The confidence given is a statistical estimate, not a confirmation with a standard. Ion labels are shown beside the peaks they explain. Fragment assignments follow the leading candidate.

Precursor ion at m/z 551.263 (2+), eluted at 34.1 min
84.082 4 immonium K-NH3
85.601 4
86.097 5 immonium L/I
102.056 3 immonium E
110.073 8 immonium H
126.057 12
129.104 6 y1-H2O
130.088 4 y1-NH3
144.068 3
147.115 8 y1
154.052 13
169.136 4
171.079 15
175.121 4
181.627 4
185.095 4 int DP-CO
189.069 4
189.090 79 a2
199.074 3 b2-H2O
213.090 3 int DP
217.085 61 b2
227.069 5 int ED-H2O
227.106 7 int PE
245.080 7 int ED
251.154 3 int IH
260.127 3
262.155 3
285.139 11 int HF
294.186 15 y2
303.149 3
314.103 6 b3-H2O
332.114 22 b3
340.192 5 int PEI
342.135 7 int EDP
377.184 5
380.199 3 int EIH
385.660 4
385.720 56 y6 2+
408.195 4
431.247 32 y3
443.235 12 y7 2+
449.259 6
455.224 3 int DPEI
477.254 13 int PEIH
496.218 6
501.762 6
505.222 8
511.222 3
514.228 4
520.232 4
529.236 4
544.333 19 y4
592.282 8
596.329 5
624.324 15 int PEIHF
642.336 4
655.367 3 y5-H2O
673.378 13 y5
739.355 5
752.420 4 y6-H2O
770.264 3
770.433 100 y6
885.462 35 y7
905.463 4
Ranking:
  SEDPEIHFK (very high, 99%)
Formula: C49H72N12O17
Monoisotopic mass: 1100.5138 Da
Bonds covered: 7 of 8
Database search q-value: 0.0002
Neutral mass: 1100.511 Da
Cleavage: one end was not made by the enzyme
Residues whose order the peaks leave open: S1-E2

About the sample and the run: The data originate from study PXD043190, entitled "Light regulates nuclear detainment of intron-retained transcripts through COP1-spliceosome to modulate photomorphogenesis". The sample is from Arabidopsis thaliana. Sample details: genotype: DCS2 overexpression (YFP tag); treatment: immunoprecipitation bait DCS2 (YFP tag). The protein sample was treated with trypsin for digestion. Data were collected with HCD fragmentation on Orbitrap Fusion.